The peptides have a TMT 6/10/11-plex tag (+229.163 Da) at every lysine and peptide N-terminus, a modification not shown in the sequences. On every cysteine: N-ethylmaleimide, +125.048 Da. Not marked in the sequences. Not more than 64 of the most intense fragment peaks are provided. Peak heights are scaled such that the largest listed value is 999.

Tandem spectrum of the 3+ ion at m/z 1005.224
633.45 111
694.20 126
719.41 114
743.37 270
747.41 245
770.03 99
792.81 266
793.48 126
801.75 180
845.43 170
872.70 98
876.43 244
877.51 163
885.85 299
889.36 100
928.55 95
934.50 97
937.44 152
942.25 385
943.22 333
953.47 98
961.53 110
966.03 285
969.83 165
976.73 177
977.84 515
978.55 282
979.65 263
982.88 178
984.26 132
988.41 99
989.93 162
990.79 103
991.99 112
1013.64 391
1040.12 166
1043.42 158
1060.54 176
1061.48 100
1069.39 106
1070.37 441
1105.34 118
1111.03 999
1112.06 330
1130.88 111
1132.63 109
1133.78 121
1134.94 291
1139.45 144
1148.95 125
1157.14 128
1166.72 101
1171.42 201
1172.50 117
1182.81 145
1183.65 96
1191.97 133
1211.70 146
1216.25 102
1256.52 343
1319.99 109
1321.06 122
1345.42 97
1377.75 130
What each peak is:
633.45: y3
747.41: y4
876.43: y5
1060.54: y7
942.25: b13^2
977.84: b14^2
1319.99: b20^2
877.51: y5 13C
1061.48: y7 13C
Shortlist:
1. GFKDTSQYVVGELAALENEQK | very high, 99%
Modified residues: only the fixed ones | Chemical formula: C126[13C]12H220N29[15N]3O42 | Calculated mass: 3012.6377 Da | Matched intensity: 17% | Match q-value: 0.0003 | Protein: EH domain-binding protein 1 (Ehbp1, Q69ZW3) | Residues: 1066-1086 | Neutral mass: 3012.650 Da | Stretches of unproven order: G1-L13, A15-L16, E19-Q20

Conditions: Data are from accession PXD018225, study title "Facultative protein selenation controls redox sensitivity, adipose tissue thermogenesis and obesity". Taxon: Mus musculus. Proteolysis: trypsin. The mass spectrometer used was LTQ Orbitrap Velos, with CID as the fragmentation method. Expect fragment mass errors of up to 0.5 m/z.